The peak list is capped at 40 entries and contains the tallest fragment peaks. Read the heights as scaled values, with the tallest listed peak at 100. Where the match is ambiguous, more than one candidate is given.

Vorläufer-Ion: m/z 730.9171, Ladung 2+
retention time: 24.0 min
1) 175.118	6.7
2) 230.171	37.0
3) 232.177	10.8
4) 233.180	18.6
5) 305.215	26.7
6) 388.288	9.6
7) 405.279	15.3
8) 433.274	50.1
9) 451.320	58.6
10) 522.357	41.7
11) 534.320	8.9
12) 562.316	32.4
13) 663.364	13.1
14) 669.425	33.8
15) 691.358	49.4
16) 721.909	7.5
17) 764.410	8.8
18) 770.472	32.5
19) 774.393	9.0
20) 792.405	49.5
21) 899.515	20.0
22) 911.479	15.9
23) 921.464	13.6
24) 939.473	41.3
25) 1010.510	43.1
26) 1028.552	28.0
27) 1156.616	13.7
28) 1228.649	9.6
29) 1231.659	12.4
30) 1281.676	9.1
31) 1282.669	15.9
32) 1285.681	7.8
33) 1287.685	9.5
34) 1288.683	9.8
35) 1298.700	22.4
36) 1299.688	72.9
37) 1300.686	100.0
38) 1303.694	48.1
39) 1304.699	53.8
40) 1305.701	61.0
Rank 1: [+304.2071]-QEETFAK[+304.2071] (0.99)
Mods: a TMTpro tag on the N-terminus and a TMTpro tag on K7
Matched intensity: 53%
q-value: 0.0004
From protein: DNA repair protein complementing XP-C cells (XPC, Q01831)
Residues: 368-374
Protein's organism: Homo sapiens
Stretches of unproven order: none
Interpreted peaks: {"y1": 451.320, "b1": 433.274, "b4": 792.405, "b3": 691.358, "b6": 1010.510, "y2": 522.357, "b5": 939.473, "y3": 669.425, "y4": 770.472, "b2": 562.316, "y6": 1028.552, "whole tag": 305.215, "y5": 899.515, "a5": 911.479, "a1": 405.279, "b5-H2O": 921.464, "a3": 663.364, "b4-H2O": 774.393, "a2": 534.320, "a4": 764.410, "parent-H2O^2": 721.909}

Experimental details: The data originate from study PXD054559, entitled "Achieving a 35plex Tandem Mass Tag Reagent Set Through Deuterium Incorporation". The sample under study is from Homo sapiens. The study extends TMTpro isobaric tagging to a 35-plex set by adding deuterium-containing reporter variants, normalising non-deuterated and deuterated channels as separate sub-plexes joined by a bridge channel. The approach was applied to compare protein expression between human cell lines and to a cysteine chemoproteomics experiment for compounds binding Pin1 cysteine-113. Peptides were produced with trypsin as the protease. Fragmentation used: HCD.